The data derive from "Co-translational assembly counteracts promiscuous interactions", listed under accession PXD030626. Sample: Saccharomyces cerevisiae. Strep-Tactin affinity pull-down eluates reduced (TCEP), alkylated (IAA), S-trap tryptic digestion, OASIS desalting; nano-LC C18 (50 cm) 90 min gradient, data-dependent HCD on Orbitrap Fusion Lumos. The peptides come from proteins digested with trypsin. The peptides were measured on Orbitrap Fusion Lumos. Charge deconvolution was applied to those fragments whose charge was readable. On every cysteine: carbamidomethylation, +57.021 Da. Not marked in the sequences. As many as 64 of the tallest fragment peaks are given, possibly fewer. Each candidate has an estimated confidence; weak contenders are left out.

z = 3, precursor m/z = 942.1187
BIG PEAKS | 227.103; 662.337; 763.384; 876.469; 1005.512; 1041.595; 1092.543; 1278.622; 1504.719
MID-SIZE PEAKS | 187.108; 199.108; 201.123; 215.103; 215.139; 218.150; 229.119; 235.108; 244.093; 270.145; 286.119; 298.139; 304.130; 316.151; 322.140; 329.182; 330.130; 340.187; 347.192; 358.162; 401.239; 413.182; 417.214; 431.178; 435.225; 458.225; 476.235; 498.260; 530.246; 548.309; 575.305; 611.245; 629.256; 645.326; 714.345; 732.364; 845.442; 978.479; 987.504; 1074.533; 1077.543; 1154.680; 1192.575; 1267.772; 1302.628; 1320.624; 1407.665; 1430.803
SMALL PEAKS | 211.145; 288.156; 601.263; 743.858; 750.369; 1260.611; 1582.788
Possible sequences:
1. FSSILDSIDVDQPEWSELTSVEEAK, almost certain, 99%
Modified residues: none; Formula: C124H190N28O47; Error: +0.2 ppm; Explained intensity: 86%; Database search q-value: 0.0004; Source protein: Carbamoyl phosphate synthase arginine-specific large chain (CPA2, P03965); Location: 697-721; Taxon: Saccharomyces cerevisiae; Residues whose order the peaks leave open: F1-S2, D6-S7, I8-D9, A24-K25
Fragment ions: 187.108 [SV internal]; 199.108 [PE-CO internal]; 201.123 [y2-NH3]; 215.103 [DV internal]; 215.139 [LT internal]; 218.150 [y2]; 227.103 [PE internal]; 229.119 [LD internal]; 235.108 [b2]; 244.093 [DQ internal]; 288.156 [y5++]; 298.139 [LDS-H2O internal]; 304.130 [b3-H2O]; 316.151 [LDS internal]; 322.140 [b3]; 329.182 [y3-H2O]; 330.130 [DVD internal]; 347.192 [y3]; 358.162 [VEE internal]; 401.239 [SSIL internal]; 413.182 [PEW internal]; 417.214 [b4-H2O]; 431.178 [DSID internal]; 435.225 [b4]; 458.225 [y4-H2O]; 476.235 [y4]; 548.309 [b5]; 575.305 [y5]; 629.256 [PEWSE internal]; 645.326 [b6-H2O]; 662.337 [y6]; 732.364 [b7-H2O]; 743.858 [y13-H2O++]; 750.369 [b7]; 763.384 [y7]; 845.442 [b8-H2O]; 876.469 [y8]; 978.479 [b9]; 987.504 [y9-H2O]; 1005.512 [y9]; 1074.533 [y10-H2O]; 1077.543 [b10]; 1092.543 [y10]; 1192.575 [b11]; 1260.611 [y11-H2O]; 1278.622 [y11]; 1302.628 [b12-H2O]; 1320.624 [b12]; 1407.665 [y12]; 1504.719 [y13]